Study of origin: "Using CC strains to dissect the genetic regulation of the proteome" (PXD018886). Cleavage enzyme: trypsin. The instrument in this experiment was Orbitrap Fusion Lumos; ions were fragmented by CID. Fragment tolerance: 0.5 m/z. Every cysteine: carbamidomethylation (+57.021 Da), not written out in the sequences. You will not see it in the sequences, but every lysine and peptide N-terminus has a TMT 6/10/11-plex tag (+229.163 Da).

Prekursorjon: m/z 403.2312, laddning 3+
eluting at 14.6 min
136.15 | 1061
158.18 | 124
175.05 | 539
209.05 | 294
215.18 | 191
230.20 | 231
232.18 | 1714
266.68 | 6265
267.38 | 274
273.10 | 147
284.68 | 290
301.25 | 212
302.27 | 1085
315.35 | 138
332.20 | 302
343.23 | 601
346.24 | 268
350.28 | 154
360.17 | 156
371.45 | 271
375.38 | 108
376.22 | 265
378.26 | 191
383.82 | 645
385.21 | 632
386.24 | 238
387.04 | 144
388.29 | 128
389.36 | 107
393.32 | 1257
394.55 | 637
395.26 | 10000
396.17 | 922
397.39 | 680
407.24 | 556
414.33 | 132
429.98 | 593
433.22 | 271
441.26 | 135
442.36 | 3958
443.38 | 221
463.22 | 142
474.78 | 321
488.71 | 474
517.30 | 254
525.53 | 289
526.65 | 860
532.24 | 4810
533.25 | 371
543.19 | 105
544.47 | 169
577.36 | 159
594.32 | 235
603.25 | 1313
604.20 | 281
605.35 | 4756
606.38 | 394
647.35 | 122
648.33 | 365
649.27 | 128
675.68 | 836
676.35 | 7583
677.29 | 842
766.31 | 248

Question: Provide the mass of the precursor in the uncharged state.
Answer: 1206.672 Da [(m/z − 1.00728) × 3].

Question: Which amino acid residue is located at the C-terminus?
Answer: Arginine (R)

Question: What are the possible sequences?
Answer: LVYAHYGR (99%)

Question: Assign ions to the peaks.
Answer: y1 = 175.05, y2 = 232.18, y3 = 395.26, y4 = 532.24, y4++ = 266.68, y5 = 603.25, y5++ = 302.27, y6 = 766.31, y6++ = 383.82, y7++ = 433.22, b1 = 343.23, b2 = 442.36, b3 = 605.35, b4 = 676.35, b5++ = 407.24, b6++ = 488.71, b7++ = 517.30, immonium Y = 136.15, y3 iso1 = 396.17, b2 iso1 = 443.38, y4 iso1 = 533.25, y5 iso1 = 604.20, b3 iso1 = 606.38, b4 iso1 = 677.29

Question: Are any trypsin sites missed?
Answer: No missed cleavages.

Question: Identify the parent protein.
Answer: Transferrin receptor protein 2 (Tfr2, Q9JKX3), residues 240 to 247.